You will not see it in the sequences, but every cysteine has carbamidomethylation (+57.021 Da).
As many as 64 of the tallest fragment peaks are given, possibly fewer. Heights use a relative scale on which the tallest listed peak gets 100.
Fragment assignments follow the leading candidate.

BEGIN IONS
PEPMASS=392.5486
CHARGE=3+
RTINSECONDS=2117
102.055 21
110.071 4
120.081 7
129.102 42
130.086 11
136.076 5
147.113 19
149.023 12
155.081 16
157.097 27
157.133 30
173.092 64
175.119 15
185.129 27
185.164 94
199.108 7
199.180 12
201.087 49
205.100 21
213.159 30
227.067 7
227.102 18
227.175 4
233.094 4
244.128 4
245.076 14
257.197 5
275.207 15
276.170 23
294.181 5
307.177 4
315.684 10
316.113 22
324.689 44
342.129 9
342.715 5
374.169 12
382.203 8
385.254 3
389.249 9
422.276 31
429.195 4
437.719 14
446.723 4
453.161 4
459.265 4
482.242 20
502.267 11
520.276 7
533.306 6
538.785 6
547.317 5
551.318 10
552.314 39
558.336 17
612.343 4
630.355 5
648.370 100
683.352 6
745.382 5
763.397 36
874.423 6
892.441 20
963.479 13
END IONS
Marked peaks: 147.113 (y1); 275.207 (y2); 422.276 (y3); 551.318 (y4); 648.370 (y5); 324.689 (y5++); 763.397 (y6); 382.203 (y6++); 892.441 (y7); 446.723 (y7++); 963.479 (y8); 482.242 (y8++); 538.785 (y9++); 213.159 (b2); 129.102 (y1-H2O); 130.086 (y1-NH3); 257.197 (y2-H2O); 533.306 (y4-H2O); 630.355 (y5-H2O); 315.684 (y5-H2O++); 745.382 (y6-H2O); 874.423 (y7-H2O); 437.719 (y7-H2O++); 185.164 (a2); 157.133 (internal LA-CO); 173.092 (internal AE-CO); 185.129 (internal LA); 199.108 (internal PE-CO); 201.087 (internal AE); 227.067 (internal ED-H2O); 227.102 (internal PE); 245.076 (internal ED); 276.170 (internal FK); 316.113 (internal AED); 342.129 (internal EDP); 374.169 (internal PEF); 429.195 (internal LAED); 502.267 (internal PEFK); 102.055 (immonium E); 120.081 (immonium F)
Best match: VLAEDPEFKK (99%)
Theoretical neutral mass: 1174.6234 Da | Precursor mass error: +0.5 ppm | Intensity explained: 79% | Bonds covered: 9 of 9 | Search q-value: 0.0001 | Taxon: Marchantia polymorpha | Precursor neutral mass: 1174.624 Da

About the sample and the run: This one is from Marchantia polymorpha. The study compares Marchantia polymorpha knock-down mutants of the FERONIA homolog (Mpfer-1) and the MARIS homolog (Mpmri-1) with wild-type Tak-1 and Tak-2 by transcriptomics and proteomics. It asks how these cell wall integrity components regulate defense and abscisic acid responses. Experimental condition: run type: fraction series; material: thallus with rhizoids; pooled conditions: Tak-1, Tak-2, Mpfer-1, Mpmri-1; extract: strong cation exchange fractionation; fraction: SCX fraction 7. Protease used: trypsin. Precursors were fragmented using HCD; instrument: Q Exactive Plus.